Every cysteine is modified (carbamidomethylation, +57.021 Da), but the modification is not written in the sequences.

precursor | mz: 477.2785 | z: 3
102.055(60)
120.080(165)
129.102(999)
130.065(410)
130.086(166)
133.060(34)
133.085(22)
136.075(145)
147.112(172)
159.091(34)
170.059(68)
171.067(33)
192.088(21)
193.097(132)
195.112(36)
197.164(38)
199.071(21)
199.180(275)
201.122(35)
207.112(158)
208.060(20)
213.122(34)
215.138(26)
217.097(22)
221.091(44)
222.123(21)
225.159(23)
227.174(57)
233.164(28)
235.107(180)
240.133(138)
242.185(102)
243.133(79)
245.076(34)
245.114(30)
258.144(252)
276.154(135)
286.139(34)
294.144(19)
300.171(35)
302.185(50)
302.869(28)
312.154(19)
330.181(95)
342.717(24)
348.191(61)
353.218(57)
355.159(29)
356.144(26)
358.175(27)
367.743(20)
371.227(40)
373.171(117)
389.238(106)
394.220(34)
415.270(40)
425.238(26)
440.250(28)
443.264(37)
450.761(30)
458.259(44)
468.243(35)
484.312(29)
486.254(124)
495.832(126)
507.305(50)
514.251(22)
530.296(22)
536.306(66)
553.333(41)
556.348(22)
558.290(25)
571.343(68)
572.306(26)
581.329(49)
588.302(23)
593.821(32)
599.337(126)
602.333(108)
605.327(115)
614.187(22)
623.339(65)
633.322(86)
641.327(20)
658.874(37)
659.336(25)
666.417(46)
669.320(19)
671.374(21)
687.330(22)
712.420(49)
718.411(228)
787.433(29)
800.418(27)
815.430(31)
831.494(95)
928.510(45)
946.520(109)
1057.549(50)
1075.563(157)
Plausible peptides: {"ILKEDILS[Dehydrated]FLEK": "85%"}
Elemental formula: C68H112N14O19
Monoisotopic mass: 1428.8228 Da
Precursor error: -6.4 ppm
Share of listed intensity explained: 56%
Cleavages seen: 11 of 11
Protein match: Lipoamide acyltransferase component of branched-chain alpha-keto acid dehydrogenase complex, mitochondrial (Dbt, P53395)
Position in protein: 200-211
Marked peaks: 102.055: imm. E, 120.080: imm. F, 129.102: y(1)-18, 130.086: y(1)-17, 147.112: y(1), 199.180: a(2), 227.174: b(2), 258.144: y(2)-18, 276.154: y(2), 300.171: b(5)(2+), 330.181: internal LS[Dehydrated]F, 355.159: internal KED-18, 371.227: y(3)-18, 373.171: internal KED, 389.238: y(3), 443.264: internal ILS[Dehydrated]F, 484.312: b(4), 486.254: internal LKED, 536.306: y(4), 571.343: a(5), 581.329: b(5)-18, 588.302: y(5)-17, 593.821: y(10)-17(2+), 599.337: b(5), 602.333: y(10)(2+), 605.327: y(5), 658.874: y(11)(2+), 712.420: b(6), 718.411: y(6), 831.494: y(7), 928.510: y(8)-18, 946.520: y(8), 1057.549: y(9)-18, 1075.563: y(9)

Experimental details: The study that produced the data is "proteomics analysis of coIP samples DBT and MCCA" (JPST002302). Sampled organism(s): Mus musculus. Recorded for this sample: genotype: wild type; treatment: anti-DBT antibody pull-down. Enzyme: trypsin. Acquisition details: instrument Q Exactive, fragmentation HCD.